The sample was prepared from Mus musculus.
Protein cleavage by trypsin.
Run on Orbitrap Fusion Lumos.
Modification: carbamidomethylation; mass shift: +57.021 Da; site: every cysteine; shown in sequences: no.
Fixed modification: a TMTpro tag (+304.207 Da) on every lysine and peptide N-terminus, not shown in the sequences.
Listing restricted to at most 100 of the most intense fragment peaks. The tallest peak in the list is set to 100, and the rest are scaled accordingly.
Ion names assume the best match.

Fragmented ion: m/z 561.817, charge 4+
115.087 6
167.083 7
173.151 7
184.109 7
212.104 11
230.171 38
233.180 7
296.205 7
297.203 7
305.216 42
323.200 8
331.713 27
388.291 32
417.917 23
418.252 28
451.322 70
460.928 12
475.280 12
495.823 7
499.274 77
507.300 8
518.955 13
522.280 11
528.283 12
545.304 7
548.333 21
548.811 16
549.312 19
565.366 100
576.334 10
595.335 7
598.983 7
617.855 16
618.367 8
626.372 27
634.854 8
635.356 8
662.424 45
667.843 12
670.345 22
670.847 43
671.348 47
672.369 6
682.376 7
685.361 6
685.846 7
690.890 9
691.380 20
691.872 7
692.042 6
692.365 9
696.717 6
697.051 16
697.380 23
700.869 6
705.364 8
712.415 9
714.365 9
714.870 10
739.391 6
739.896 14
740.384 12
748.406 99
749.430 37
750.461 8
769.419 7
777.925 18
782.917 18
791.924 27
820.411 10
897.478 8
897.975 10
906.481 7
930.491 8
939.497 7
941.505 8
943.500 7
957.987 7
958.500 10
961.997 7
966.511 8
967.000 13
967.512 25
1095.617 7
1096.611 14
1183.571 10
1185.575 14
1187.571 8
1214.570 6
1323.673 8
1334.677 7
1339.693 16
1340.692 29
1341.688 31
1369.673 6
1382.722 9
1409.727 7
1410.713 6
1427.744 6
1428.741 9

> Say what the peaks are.
ion	m/z
y1	451.32
y2	565.37
y3	662.42
y3²⁺	331.71
b5²⁺	626.37
b5³⁺	417.92
b6²⁺	690.89
b6³⁺	460.93
b7²⁺	748.41
b7³⁺	499.27
b8²⁺	791.92
b8³⁺	528.28
b10²⁺	897.48
y3-NH3²⁺	323.20
b3-NH3²⁺	495.82
b5-NH3²⁺	617.86
b6-NH3²⁺	682.38
b7-NH3²⁺	739.90
b8-H2O²⁺	782.92
cleaved tag	305.22
b5³⁺ iso1	418.25
b10²⁺ iso1	897.98

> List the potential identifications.
KRNEDEDSPNK
Probability correct: 95%

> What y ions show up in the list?
y1, y2 and y3.